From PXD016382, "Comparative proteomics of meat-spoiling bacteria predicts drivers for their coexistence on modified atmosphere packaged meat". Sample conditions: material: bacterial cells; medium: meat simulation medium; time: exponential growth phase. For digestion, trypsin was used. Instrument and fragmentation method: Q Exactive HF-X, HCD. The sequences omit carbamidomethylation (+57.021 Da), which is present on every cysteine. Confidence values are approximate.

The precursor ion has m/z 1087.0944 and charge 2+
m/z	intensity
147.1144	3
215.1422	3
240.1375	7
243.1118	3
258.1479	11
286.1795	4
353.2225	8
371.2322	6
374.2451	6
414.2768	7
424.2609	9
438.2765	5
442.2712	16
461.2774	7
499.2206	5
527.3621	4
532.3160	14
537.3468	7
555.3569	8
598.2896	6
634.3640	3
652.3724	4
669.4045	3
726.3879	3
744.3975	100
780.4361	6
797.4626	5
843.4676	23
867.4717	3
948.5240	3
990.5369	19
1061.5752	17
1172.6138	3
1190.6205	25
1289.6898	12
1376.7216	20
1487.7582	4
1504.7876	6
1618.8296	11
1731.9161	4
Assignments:
147.1144	y1 +K
374.2451	y4 +GAV
461.2774	y5 +S
532.3160	y6 +A
744.3975	y8 +PD
843.4676	y9 +V
990.5369	y10 +F
1061.5752	y11 +A
1190.6205	y12 +E
1289.6898	y13 +V
1376.7216	y14 +S
1504.7876	y15 +Q
1618.8296	y16 +N
1731.9161	y17 +L
258.1479	b3 +GVT
371.2322	b4 +L
442.2712	b5 +A
555.3569	b6 +L
669.4045	b7 +N
797.4626	b8 +Q
726.3879	y8-H2O
1172.6138	y12-H2O
1487.7582	y15-NH3
240.1375	b3-H2O
353.2225	b4-H2O
424.2609	b5-H2O
537.3468	b6-H2O
652.3724	b7-NH3
780.4361	b8-NH3
867.4717	b9-NH3
414.2768	a5
527.3621	a6
215.1422	internal TL
243.1118	internal NQ
286.1795	internal TLA
499.2206	internal PDASGA
Sequence: GVTLALNQSVEAFVPDASGAVK
Estimated confidence: 99%
Also possible: none in contention
Modifications: none | Precursor mass error: +14.5 ppm | Intensity explained: 96% | Backbone bonds with an ion: 16 of 21 | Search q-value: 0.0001 | Precursor neutral mass: 2172.174 Da | Residues the ladder does not order: G1-T3, P15-D16, G19-V21